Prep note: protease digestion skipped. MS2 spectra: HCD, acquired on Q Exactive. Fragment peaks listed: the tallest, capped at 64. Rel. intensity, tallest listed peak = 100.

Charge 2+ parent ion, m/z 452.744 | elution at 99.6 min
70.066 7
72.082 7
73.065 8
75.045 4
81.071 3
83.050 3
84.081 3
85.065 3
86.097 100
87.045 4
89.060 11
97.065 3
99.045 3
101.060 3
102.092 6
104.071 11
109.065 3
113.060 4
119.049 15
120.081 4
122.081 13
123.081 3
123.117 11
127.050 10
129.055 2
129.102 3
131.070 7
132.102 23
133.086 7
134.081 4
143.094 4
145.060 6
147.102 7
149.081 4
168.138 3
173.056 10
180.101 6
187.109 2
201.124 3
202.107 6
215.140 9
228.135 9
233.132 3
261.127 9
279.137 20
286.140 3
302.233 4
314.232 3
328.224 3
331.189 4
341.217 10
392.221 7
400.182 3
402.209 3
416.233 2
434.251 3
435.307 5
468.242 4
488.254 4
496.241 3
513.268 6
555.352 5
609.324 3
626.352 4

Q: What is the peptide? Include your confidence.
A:
- GDINLLM[Oxidation]L, 0.99

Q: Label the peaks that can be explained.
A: imm L/I = 86.097, y1 = 132.102, a2 = 145.060, b2 = 173.056, y2-64 = 215.140, internal IN = 228.135, y2-18 = 261.127, y2 = 279.137, b3 = 286.140, y3-64 = 328.224, internal INL = 341.217, y3 = 392.221, b4 = 400.182, internal NLLM[Oxidation] = 488.254, b5-17 = 496.241, b5 = 513.268, y5-64 = 555.352, b6-17 = 609.324, b6 = 626.352

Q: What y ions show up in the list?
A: y1, y2 and y3.

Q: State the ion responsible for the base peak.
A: mz=86.097; ion=imm L/I; description=the immonium ion of leucine or isoleucine

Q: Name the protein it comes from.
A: DNA replication licensing factor MCM5 (MCM5, P33992), residues 373 to 380.